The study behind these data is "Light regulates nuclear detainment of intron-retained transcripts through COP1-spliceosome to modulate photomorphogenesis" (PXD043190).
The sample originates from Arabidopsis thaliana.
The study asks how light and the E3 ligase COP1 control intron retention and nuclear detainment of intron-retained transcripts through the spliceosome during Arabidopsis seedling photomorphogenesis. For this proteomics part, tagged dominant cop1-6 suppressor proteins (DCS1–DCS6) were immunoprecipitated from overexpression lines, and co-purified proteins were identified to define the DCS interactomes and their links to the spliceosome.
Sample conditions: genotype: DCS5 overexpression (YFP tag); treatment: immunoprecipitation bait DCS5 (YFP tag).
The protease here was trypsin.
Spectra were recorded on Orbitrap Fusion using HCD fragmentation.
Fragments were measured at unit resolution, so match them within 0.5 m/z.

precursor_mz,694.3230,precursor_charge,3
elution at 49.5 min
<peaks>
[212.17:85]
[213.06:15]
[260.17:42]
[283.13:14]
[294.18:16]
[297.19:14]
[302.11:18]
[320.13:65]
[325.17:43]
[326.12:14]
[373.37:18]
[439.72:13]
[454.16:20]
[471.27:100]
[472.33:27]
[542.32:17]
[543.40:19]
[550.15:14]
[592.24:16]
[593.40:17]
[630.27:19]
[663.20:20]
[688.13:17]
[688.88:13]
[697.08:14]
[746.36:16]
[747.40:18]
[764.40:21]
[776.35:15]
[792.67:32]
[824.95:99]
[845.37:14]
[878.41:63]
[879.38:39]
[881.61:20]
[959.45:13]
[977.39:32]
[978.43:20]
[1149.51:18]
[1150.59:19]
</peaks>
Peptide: KYGQDATNVGDEGGFAPNIQ, probability 99%
Mass error: -1.2 ppm; Explained intensity: 46%; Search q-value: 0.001; Precursor neutral mass: 2079.947 Da; Peptide ends: one end was not made by the enzyme
Peak labels: 260.17 [y2] | 471.27 [y4] | 542.32 [y5] | 746.36 [y7] | 592.24 [b5] | 663.20 [b6] | 764.40 [b7] | 878.41 [b8] | 439.72 [b8^2] | 977.39 [b9] | 1149.51 [b11] | 697.08 [b14^2] | 454.16 [y4-NH3] | 747.40 [b7-NH3] | 845.37 [b17-H2O^2] | 472.33 [y4 isotope] | 879.38 [b8 isotope] | 978.43 [b9 isotope]